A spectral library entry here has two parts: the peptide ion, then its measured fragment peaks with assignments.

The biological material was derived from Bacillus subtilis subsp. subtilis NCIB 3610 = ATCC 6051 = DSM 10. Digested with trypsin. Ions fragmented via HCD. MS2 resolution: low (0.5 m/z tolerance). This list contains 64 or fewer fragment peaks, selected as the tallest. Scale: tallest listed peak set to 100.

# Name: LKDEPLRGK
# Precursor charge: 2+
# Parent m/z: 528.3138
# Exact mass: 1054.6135
m/z	интенсивность	отнесение
204.16	3	y2+
225.14	5	b2-NH3+
226.14	3
242.15	21	b2+
243.13	4
244.16	3
254.10	2
272.17	4
286.16	2
324.11	4
339.18	3	b3-H2O+
342.18	4	y3-H2O+
357.19	12	b3+
360.20	2	y3+
373.06	2
382.17	2
383.04	2
399.06	2
401.10	8
402.29	2
407.82	5	y7++
442.20	4
455.57	2
458.35	3
463.20	11	y8-H2O++ or y8-NH3++
464.48	6
468.16	2	b4-H2O+
469.27	2
471.87	46	y8++
473.22	2
476.23	4
477.13	2
486.18	8	b4+
487.27	2	b4+ isotope
502.06	3
510.25	10
511.22	5
519.21	8	prec-H2O++
519.90	6
552.25	2
553.21	4	y5-NH3+
570.21	44	y5+
571.16	14	y5+ isotope
611.17	2
681.31	4	y6-H2O+
682.28	2
686.26	7
687.31	2
699.39	34	y6+
700.39	8	y6+ isotope
711.19	3
796.34	4	y7-H2O+
797.28	5	y7-NH3+
810.27	2
813.69	2
814.38	100	y7+
815.39	28	y7+ isotope
816.30	2
909.45	2	b8+
927.37	3
928.37	2
942.43	4	y8+
943.54	2	y8+ isotope
952.76	2
//
P(correct): 99%